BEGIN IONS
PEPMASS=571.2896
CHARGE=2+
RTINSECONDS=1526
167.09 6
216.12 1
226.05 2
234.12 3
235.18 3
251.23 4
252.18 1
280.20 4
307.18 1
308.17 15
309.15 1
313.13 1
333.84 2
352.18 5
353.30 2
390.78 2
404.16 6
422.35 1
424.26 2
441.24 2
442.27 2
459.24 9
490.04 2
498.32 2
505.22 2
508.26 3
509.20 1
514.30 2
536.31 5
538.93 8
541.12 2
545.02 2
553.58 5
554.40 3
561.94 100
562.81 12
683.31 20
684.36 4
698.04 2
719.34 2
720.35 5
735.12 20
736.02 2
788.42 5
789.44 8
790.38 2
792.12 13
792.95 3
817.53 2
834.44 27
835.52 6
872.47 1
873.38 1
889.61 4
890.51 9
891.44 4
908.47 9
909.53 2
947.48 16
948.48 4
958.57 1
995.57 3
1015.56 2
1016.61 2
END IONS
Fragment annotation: 167.09 (a1), 234.12 (y2), 280.20 (a2), 308.17 (b2), 404.16 (b3-18), 441.24 (y4-18), 459.24 (y4), 561.94 (precursor-18(2+)), 683.31 (b5), 684.36 (b5 M+1), 720.35 (y6), 834.44 (y7), 835.52 (y7 M+1), 890.51 (b7-18), 908.47 (b7), 909.53 (b7 M+1), 947.48 (y8), 948.48 (y8 M+1), 995.57 (b8)
Assignment: [Carbamidomethyl]-HLNFNPQSK (prob. 55%) / H[Carbamidomethyl]LNFNPQSK (prob. 35%)
Taxon: Staphylococcus aureus
Neutral mass: 1140.565 Da

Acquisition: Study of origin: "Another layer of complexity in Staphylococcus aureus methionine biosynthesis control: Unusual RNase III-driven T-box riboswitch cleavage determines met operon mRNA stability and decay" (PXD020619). Species: Staphylococcus aureus subsp. aureus str. Newman. Recorded for this sample: strain: Newman; material: cells; medium: chemically defined medium without methionine; treatment: methionine addition after methionine deprivation; dose: 10 mM methionine; time: 60 min after methionine addition; method: Orbitrap Elite, label-free. Protease used: trypsin. How were the ions fragmented? By CID. Expect fragment mass errors of up to 0.5 m/z.